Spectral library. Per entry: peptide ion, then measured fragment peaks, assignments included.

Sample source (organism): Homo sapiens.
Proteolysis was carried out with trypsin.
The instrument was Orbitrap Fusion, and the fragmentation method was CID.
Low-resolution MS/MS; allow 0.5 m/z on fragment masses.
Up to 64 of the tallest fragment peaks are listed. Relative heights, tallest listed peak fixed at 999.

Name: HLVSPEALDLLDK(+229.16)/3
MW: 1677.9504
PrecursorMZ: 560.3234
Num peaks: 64
230.13 20
247.10 20
302.46 21
313.09 26
348.11 19
349.33 20
359.09 26
360.00 18
367.53 22
376.15 155 y1+
377.23 26 y1+ M+1
416.68 27
424.21 36 b8++
457.16 21
473.30 51
474.39 27
481.70 45 b9++
482.32 21
489.10 19
490.34 32
491.27 437 y2+
492.27 43 y2+ M+1
533.31 23
535.41 21
537.59 21
538.26 391 b10++
538.90 131
542.26 32
544.38 69
545.40 27
546.99 19
548.50 57
551.33 59
552.18 21
554.22 79
554.94 18
572.56 20
573.58 22
574.82 17
580.72 18
586.08 56
587.12 18
594.88 999 b11++
596.49 25
604.36 228 y3+
605.41 19 y3+ M+1
612.54 19
637.48 21
639.31 18
643.30 23
652.48 173 b12++
660.29 21
690.26 22
701.91 18
704.04 21
717.39 27 y4+
734.11 40
832.36 23 y5+
847.32 27 b8+
873.59 22
962.51 69 b9+
963.44 21 b9+ M+1
1075.43 54 b10+
1076.54 23 b10+ M+1
P(correct): 98%